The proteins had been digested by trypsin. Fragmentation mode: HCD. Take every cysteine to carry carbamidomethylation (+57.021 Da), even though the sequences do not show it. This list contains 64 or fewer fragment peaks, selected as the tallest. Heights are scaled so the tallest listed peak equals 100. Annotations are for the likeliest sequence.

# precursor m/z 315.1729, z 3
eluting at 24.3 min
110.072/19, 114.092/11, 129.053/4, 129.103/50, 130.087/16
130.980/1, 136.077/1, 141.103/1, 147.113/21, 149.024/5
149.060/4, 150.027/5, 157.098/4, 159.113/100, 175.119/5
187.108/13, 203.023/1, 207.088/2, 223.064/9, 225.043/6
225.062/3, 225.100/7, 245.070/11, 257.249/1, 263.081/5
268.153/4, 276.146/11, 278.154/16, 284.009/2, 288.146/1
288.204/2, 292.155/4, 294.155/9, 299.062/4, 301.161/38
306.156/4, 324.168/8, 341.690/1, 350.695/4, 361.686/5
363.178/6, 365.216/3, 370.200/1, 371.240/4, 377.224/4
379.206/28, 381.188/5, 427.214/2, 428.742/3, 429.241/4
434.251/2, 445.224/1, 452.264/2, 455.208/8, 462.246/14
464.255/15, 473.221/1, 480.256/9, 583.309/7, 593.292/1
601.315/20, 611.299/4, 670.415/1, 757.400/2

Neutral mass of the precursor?
942.497 Da [(m/z − 1.00728) × 3].

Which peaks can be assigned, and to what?
m/z 147.11: y1 +K
m/z 278.15: y2 +M
m/z 377.22: y3 +V
m/z 464.26: y4 +S
m/z 601.32: y5 +H
m/z 301.16: y5++
m/z 350.70: y6++ +V
m/z 757.40: y7 +G
m/z 379.21: y7++
m/z 428.74: y8++ +V
m/z 187.11: b2 +SV
m/z 480.26: b5 +GVH
m/z 129.10: y1-H2O
m/z 130.09: y1-NH3
m/z 583.31: y5-H2O
m/z 292.16: y5-H2O++
m/z 341.69: y6-H2O++
m/z 370.20: y7-H2O++
m/z 462.25: b5-H2O
m/z 159.11: a2
m/z 452.26: a5
m/z 157.10: int. VG
m/z 207.09: int. HS-H2O
m/z 225.10: int. HS
m/z 294.16: int. GVH
m/z 306.16: int. VHS-H2O
m/z 324.17: int. VHS
m/z 381.19: int. GVHS
m/z 455.21: int. HSVM
m/z 110.07: immonium H
m/z 429.24: y8++ isotope

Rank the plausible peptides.
SVGVHSVMK - 99%

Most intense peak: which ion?
m/z 159.113 is identified as a2, representing the first 2 residues (SV), charge 1+, minus CO.

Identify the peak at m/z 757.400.
Assignment for m/z 757.400: y7, i.e. the last 7 residues (GVHSVMK), charge 1+.

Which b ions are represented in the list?
b2 and b5.